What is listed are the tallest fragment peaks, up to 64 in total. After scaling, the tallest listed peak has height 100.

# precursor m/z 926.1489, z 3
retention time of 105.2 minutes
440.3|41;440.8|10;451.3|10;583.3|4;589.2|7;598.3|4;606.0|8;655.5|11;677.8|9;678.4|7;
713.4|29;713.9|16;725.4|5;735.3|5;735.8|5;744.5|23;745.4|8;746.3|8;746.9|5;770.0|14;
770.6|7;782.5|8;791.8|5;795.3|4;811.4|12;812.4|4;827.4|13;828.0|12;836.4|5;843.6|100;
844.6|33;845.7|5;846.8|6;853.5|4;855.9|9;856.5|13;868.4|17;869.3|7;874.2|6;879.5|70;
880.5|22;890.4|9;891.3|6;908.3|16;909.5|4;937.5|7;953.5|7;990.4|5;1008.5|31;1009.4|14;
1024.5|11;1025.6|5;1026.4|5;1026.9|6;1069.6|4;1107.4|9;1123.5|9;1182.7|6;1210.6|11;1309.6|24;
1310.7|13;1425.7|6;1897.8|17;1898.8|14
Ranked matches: {"[TMTpro]-EWLGYAWVC[Carbamidomethyl]LADEPPSFK[TMTpro]": "secure, 99%"}
Formula: C119[13C]14H192N24[15N]4O34S
Calculated monoisotopic mass: 2775.4228 Da
Error: +0.8 ppm
Share of listed intensity explained: 45%
Backbone bonds with an ion: 12 of 17
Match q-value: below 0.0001
Protein's organism: Streptomyces formicae
Peaks accounted for: 451.3 [y1], 598.3 [y2], 782.5 [y4], 879.5 [y5], 440.3 [y5²⁺], 1008.5 [y6], 1123.5 [y7], 953.5 [b5], 1024.5 [b6], 1210.6 [b7], 1309.6 [b8], 655.5 [b8²⁺], 735.3 [b9²⁺], 791.8 [b10²⁺], 827.4 [b11²⁺], 1897.8 [b13], 990.4 [y6-H2O], 725.4 [y10-H2O²⁺], 868.4 [y12-NH3²⁺ or y12-H2O²⁺], 880.5 [y5 M+1], 1009.4 [y6 M+1], 1025.6 [b6 M+1], 1310.7 [b8 M+1], 1898.8 [b13 M+1]

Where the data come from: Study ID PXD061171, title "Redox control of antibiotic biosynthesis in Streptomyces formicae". Organism: Streptomyces formicae. Recorded for this sample: material: whole-cell biomass; medium: SFM agar; time: 5 days growth. Cleavage enzyme: trypsin. Run on Orbitrap Eclipse, fragmented with CID. Fragments were measured at unit resolution, so match them within 0.5 m/z.